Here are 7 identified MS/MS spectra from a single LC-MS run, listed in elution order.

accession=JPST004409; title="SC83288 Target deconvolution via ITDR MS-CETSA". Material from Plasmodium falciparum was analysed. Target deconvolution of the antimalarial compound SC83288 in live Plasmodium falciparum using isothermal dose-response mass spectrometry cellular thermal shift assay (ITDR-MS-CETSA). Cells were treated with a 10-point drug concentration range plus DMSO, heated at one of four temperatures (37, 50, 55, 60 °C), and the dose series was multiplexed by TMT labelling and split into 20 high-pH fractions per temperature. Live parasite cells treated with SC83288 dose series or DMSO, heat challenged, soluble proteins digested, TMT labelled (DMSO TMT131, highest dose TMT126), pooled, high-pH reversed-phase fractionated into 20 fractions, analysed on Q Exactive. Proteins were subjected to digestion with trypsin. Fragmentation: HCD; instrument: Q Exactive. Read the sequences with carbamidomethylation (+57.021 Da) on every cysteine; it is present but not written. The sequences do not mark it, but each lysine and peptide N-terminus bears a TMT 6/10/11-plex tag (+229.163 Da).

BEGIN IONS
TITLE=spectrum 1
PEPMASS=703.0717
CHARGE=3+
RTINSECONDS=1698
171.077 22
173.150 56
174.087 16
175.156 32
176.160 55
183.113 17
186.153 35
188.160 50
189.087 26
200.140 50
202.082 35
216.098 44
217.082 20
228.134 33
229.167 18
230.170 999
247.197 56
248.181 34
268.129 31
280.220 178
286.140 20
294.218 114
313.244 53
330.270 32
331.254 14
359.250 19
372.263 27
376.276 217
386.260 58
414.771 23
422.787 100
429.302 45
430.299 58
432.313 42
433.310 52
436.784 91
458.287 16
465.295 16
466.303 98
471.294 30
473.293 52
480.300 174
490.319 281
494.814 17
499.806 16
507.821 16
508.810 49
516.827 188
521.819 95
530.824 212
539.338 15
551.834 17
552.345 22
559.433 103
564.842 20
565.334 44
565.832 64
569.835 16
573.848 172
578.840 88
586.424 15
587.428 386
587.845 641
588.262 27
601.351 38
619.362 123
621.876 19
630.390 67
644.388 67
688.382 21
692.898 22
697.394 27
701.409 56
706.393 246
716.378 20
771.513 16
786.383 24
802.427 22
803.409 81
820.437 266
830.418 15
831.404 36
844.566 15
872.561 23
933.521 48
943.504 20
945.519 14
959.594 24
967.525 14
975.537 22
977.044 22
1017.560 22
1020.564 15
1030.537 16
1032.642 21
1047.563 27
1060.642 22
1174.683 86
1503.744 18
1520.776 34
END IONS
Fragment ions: ST-H2O internal 171.077 | NS-CO internal 174.087 | ST internal 189.087 | NI-CO internal 200.140 | NS internal 202.082 | TN internal 216.098 | SE internal 217.082 | NI internal 228.134 | cleaved tag 230.170 | PST-H2O internal 268.129 | PST internal 286.140 | b1^2 294.218 | y1-NH3 359.250 | y1 376.276 | b3^2 386.260 | b4^2 436.784 | b5-H2O^2 471.294 | y2-NH3 473.293 | b5^2 480.300 | y2 490.319 | b6-H2O^2 521.819 | b6^2 530.824 | a1 559.433 | b7-H2O^2 578.840 | b1 587.428 | b7^2 587.845 | PSTSTN internal 588.262 | y3-H2O 601.351 | y3 619.362 | b8^2 644.388 | y4-H2O 688.382 | b9-NH3^2 692.898 | prec-NH3^3 697.394 | b9^2 701.409 | y4 706.393 | b3 771.513 | y5-H2O 802.427 | y5-NH3 803.409 | y5 820.437 | a4 844.566 | b4 872.561 | y6 933.521 | b5 959.594 | y7-NH3 1030.537 | a6 1032.642 | y7 1047.563 | b6 1060.642 | b7 1174.683 | y12-NH3 1503.744 | y12 1520.776
Peptide: KPSTSTNINSENK, 0.99
Modified residues: only the fixed ones
Monoisotopic mass: 2106.1889 Da
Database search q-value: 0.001

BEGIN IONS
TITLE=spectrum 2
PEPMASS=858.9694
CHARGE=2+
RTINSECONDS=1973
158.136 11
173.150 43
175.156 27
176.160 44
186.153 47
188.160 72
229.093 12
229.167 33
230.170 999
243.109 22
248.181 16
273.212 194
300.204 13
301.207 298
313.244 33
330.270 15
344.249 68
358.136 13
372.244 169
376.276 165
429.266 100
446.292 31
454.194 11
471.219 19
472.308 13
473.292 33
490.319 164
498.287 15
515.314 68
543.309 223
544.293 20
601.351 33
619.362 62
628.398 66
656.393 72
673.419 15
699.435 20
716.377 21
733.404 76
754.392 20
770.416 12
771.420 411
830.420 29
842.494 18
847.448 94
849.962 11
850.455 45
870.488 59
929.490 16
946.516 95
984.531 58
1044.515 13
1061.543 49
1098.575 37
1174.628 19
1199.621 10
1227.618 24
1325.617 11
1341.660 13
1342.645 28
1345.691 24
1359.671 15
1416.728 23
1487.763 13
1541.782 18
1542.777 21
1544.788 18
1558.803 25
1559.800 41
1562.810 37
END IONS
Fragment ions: NN internal 229.093 | cleaved tag 230.170 | AGN internal 243.109 | a1 273.212 | b1 301.207 | a2 344.249 | NNE internal 358.136 | b2 372.244 | y1 376.276 | b3 429.266 | y2-H2O 472.308 | y2-NH3 473.292 | y2 490.319 | a4 515.314 | b4 543.309 | y3-H2O 601.351 | y3 619.362 | a5 628.398 | b5 656.393 | y4-NH3 716.377 | y4 733.404 | b6-NH3 754.392 | b6 771.420 | y5-NH3 830.420 | a7 842.494 | y5 847.448 | prec-H2O^2 849.962 | prec-NH3^2 850.455 | b7 870.488 | y6-NH3 929.490 | y6 946.516 | b8 984.531 | y7-NH3 1044.515 | y7 1061.543 | b9 1098.575 | y8 1174.628 | a10 1199.621 | b10 1227.618 | b11 1341.660 | y10 1345.691 | y11 1416.728
Peptide: AAGNLDVNNENK, 0.99
Modified residues: only the fixed ones
Monoisotopic mass: 1715.9208 Da
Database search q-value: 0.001

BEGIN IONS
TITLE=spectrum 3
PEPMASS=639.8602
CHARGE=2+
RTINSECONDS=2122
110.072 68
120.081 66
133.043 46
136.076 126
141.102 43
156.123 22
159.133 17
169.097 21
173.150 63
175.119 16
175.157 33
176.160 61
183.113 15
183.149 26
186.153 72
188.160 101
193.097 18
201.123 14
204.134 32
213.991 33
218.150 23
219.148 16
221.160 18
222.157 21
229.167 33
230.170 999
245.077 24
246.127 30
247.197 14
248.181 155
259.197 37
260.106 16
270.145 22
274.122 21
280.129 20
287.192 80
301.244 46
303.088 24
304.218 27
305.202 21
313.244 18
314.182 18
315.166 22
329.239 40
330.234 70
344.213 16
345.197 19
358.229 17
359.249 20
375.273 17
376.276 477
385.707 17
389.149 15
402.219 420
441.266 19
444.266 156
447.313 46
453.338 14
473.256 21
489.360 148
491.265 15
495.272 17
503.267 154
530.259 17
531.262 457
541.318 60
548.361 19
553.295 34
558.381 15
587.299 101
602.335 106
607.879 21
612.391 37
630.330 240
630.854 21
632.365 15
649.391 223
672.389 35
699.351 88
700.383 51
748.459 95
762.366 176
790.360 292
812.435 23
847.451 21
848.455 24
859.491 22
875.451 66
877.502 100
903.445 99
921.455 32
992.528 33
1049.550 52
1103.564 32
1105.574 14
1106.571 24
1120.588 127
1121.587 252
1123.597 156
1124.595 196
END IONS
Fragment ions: imm C(cam) 133.043 | cleaved tag 230.170 | a1 259.197 | b1 287.192 | y1-NH3 359.249 | y1 376.276 | EVC internal 389.149 | b2 402.219 | y2 489.360 | a3 503.267 | b3 531.262 | a4 602.335 | b4 630.330 | prec-H2O^2 630.854 | y3-NH3 632.365 | y3 649.391 | y4 748.459 | a5 762.366 | b5 790.360 | y5-H2O 859.491 | a6 875.451 | y5 877.502 | b6 903.445 | y6 992.528
Peptide: GDEVCIK, 0.99
Modified residues: only the fixed ones
Monoisotopic mass: 1277.7055 Da
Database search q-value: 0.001

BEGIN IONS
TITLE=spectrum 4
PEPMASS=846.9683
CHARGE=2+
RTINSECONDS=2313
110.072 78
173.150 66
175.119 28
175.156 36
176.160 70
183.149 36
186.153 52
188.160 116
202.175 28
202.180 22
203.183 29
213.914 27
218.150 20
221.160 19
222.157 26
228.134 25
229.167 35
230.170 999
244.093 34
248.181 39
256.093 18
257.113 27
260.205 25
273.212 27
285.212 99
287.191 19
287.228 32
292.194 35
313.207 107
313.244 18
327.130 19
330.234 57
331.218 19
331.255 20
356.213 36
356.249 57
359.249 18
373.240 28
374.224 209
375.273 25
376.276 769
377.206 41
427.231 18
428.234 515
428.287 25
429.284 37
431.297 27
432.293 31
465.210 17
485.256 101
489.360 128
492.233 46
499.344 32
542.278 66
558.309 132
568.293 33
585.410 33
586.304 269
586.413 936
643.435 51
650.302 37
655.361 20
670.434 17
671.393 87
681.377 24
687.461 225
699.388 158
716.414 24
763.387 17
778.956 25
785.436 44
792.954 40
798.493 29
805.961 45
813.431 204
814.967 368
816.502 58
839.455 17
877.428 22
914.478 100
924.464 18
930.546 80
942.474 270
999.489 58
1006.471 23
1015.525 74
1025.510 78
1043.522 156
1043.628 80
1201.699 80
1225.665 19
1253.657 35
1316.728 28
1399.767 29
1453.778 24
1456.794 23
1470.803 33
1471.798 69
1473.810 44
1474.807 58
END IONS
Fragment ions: cleaved tag 230.170 | y1-NH3 359.249 | y1 376.276 | b1 377.206 | b2-CH4SO 428.234 | b3-CH4SO 485.256 | y2 489.360 | b2 492.233 | b4-CH4SO 586.304 | y3 586.413 | b4 650.302 | y4-NH3 670.434 | y4 687.461 | b5-CH4SO 699.388 | b5 763.387 | y5-H2O 798.493 | b6-CH4SO 813.431 | prec-CH4SO^2 814.967 | y5 816.502 | b6 877.428 | y6 930.546 | b7-CH4SO 942.474 | b7 1006.471 | b8-CH4SO 1043.522 | y7 1043.628 | y9 1201.699 | b10-CH4SO 1253.657 | y10 1316.728
Peptide: M[Oxidation]DGTLNETPIK, 0.99
Modified residues: oxidation on M1
Monoisotopic mass: 1691.9170 Da
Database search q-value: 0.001

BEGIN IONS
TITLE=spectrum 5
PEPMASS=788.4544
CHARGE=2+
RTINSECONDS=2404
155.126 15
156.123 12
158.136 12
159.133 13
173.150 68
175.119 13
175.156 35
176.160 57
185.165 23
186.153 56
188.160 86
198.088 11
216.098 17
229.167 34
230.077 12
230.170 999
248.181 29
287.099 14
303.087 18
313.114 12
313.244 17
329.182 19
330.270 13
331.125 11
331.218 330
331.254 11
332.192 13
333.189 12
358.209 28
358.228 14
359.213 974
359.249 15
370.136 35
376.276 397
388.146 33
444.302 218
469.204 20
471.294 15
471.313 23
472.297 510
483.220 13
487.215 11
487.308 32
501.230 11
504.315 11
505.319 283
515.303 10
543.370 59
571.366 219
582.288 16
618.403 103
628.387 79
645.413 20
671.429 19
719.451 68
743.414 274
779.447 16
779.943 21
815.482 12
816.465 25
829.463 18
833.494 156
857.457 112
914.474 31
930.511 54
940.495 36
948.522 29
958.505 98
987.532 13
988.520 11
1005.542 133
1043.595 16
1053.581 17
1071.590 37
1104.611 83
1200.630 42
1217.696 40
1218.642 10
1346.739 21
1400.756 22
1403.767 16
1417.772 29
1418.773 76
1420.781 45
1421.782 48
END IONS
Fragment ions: NT-H2O internal 198.088 | NT internal 216.098 | DN internal 230.077 | cleaved tag 230.170 | GDN internal 287.099 | DNT-H2O internal 313.114 | NTI internal 329.182 | DNT internal 331.125 | a1 331.218 | b1 359.213 | y1-NH3 359.249 | y1 376.276 | GDNT internal 388.146 | a2 444.302 | b2 472.297 | y2-H2O 487.308 | y2 505.319 | a3 543.370 | b3 571.366 | y3 618.403 | b4 628.387 | y4 719.451 | b5 743.414 | prec-H2O^2 779.447 | prec-NH3^2 779.943 | y5-H2O 815.482 | y5-NH3 816.465 | a6 829.463 | y5 833.494 | b6 857.457 | y6-H2O 930.511 | b7-H2O 940.495 | y6 948.522 | b7 958.505 | y7-H2O 987.532 | y7-NH3 988.520 | y7 1005.542 | a8 1043.595 | b8-H2O 1053.581 | b8 1071.590 | y8 1104.611 | b9 1200.630 | y9 1217.696
Peptide: EIVGDNTIEK, 0.99
Modified residues: only the fixed ones
Monoisotopic mass: 1574.8921 Da
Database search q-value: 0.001

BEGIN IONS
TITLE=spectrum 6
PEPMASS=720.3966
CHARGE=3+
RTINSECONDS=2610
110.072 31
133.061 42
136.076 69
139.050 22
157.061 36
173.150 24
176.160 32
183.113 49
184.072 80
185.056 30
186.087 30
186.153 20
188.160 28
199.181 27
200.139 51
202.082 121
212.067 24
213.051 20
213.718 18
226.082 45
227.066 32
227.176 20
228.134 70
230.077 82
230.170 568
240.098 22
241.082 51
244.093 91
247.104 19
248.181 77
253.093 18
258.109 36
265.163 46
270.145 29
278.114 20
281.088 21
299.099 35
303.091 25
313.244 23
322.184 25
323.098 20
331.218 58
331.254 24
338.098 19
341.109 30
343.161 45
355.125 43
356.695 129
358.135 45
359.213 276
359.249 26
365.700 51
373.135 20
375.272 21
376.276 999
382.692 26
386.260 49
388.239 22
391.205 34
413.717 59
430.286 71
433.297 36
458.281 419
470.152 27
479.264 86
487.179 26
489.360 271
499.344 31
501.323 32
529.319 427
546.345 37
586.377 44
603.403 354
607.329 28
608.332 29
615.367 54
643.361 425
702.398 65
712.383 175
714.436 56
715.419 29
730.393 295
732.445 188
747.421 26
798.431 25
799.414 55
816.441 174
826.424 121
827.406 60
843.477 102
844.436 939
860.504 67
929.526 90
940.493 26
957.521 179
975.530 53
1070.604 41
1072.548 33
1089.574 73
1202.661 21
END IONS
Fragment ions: NS-H2O internal 184.072 | AN internal 186.087 | IL-CO internal 199.181 | NI-CO internal 200.139 | NS internal 202.082 | IL internal 227.176 | NI internal 228.134 | ND internal 230.077 | cleaved tag 230.170 | QE-H2O internal 240.098 | DQ internal 244.093 | QE internal 258.109 | a1 331.218 | LND internal 343.161 | DQE-H2O internal 355.125 | NDQ internal 358.135 | b1 359.213 | y1-NH3 359.249 | DQE internal 373.135 | y1 376.276 | a2 430.286 | b2 458.281 | y6-H2O^2 479.264 | NDQE internal 487.179 | y2 489.360 | a3 501.323 | b3 529.319 | y3-NH3 586.377 | y3 603.403 | a4 615.367 | b4 643.361 | a5 702.398 | b5-H2O 712.383 | y4-H2O 714.436 | y4-NH3 715.419 | b5 730.393 | y4 732.445 | a6 816.441 | b6-H2O 826.424 | b6-NH3 827.406 | y5-NH3 843.477 | b6 844.436 | y5 860.504 | a7 929.526 | b7-NH3 940.493 | b7 957.521 | y6 975.530 | b8 1070.604 | y7-NH3 1072.548 | y7 1089.574 | y8 1202.661
Peptide: EVANSNILNDQENIK, 0.99
Modified residues: only the fixed ones
Monoisotopic mass: 2158.1636 Da
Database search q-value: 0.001

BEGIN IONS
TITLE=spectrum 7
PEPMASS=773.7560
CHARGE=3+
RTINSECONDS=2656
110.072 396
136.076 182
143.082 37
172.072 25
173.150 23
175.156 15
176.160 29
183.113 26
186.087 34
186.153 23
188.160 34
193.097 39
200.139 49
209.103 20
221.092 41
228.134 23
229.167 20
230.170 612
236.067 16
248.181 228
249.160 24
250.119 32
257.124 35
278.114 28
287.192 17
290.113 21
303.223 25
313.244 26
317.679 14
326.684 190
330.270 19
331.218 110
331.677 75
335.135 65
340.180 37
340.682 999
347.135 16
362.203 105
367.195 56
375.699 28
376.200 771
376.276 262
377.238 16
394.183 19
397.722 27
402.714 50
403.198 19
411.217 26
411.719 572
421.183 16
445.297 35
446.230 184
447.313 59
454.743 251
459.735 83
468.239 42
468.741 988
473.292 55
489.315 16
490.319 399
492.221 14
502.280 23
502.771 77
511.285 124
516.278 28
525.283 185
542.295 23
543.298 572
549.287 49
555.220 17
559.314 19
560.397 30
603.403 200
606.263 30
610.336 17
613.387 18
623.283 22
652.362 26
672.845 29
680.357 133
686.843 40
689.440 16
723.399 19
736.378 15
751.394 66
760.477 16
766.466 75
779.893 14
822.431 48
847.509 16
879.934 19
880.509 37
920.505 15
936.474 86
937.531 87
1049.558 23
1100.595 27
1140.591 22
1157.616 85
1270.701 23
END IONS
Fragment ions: imm H 110.072 | imm Y 136.076 | AA internal 143.082 | GN internal 172.072 | AN internal 186.087 | GY-CO internal 193.097 | NI-CO internal 200.139 | HA internal 209.103 | GY internal 221.092 | NI internal 228.134 | cleaved tag 230.170 | NY-CO internal 250.119 | AAN internal 257.124 | NY internal 278.114 | a1 303.223 | b1 331.218 | b4-H2O^2 331.677 | YGN internal 335.135 | b4^2 340.682 | b5-H2O^2 367.195 | b5^2 376.200 | y1 376.276 | HAAN internal 394.183 | b6-H2O^2 402.714 | b6^2 411.719 | PDHA internal 421.183 | b7-H2O^2 459.735 | b7^2 468.741 | y2-NH3 473.292 | y2 490.319 | PDHAA internal 492.221 | b8-H2O^2 516.278 | b8^2 525.283 | b3 543.298 | y3 603.403 | PDHAAN internal 606.263 | b10^2 610.336 | a4 652.362 | b4 680.357 | a5 723.399 | b5 751.394 | y4 766.466 | b6 822.431 | y5 880.509 | y6-NH3 920.505 | b7 936.474 | y6 937.531 | b8 1049.558 | y7 1100.595 | y8-NH3 1140.591 | y8 1157.616 | y9 1270.701
Peptide: TPDHAANIIGYGNYINK, 0.99
Modified residues: only the fixed ones
Monoisotopic mass: 2318.2425 Da
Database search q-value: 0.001